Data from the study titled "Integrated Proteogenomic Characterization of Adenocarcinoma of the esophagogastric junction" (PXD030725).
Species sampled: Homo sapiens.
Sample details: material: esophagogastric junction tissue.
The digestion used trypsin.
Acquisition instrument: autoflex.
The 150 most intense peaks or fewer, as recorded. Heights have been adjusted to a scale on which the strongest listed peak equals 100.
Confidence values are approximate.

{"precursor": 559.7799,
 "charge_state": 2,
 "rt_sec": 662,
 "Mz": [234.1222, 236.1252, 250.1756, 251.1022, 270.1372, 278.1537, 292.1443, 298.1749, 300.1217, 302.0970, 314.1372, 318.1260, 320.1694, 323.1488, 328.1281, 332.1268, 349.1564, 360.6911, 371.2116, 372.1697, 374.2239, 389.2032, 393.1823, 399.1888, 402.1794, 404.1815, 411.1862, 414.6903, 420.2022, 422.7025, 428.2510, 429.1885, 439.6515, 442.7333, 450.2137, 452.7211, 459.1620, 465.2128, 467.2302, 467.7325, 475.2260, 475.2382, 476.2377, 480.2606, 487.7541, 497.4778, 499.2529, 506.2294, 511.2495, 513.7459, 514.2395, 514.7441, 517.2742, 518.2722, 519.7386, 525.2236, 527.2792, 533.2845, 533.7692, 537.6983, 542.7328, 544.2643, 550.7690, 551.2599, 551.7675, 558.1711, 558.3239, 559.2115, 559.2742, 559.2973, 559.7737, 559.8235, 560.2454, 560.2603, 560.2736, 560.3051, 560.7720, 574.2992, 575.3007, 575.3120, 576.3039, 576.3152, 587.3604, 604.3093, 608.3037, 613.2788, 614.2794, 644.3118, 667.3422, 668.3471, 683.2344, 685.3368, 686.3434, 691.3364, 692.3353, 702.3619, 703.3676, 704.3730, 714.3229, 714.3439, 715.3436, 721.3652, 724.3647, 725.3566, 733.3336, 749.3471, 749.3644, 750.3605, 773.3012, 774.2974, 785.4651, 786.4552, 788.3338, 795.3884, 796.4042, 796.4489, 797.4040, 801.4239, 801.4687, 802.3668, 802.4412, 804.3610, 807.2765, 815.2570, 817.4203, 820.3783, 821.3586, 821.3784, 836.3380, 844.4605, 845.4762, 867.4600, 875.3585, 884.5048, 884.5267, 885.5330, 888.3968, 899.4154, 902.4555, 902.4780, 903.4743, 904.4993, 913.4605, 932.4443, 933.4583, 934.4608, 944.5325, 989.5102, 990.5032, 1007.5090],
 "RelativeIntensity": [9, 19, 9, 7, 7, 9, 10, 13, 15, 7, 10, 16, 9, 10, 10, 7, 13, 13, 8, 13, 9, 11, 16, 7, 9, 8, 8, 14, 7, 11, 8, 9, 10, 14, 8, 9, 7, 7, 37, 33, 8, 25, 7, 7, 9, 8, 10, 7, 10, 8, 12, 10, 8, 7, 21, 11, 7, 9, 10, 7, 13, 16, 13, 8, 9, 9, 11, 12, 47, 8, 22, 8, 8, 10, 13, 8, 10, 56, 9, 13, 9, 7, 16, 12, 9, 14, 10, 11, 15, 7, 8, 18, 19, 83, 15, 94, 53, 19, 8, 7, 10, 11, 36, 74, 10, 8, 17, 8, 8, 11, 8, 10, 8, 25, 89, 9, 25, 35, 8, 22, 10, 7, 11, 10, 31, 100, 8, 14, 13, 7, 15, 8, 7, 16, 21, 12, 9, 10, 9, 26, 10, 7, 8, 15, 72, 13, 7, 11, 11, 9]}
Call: ESTVQVHYR
Confidence: near certain
Calculated mass: 1117.5516 Da | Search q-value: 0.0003 | Source protein: T-cell surface glycoprotein CD3 delta chain (CD3D, P04234) | Measured neutral mass: 1117.545 Da
Peaks accounted for: y5+ = 702.3619; y4+ = 574.2992; y5+ 13C = 703.3676; y6+ = 801.4239; y7+ = 902.4780; y3+ = 475.2382; parent++ = 559.7737; y5+ 13C2 = 704.3730; y5-NH3+ = 685.3368; b3+ = 318.1260; b3-H2O+ = 300.1217; y7-H2O++ = 442.7333; parent-H2O++ = 550.7690; y8+ = 989.5102; b6+ = 644.3118; y7+ 13C = 903.4743; y2-H2O+ = 320.1694; y4+ 13C = 575.3007; parent-NH3++ = 551.2599; y3+ 13C = 476.2377; b4-H2O+ = 399.1888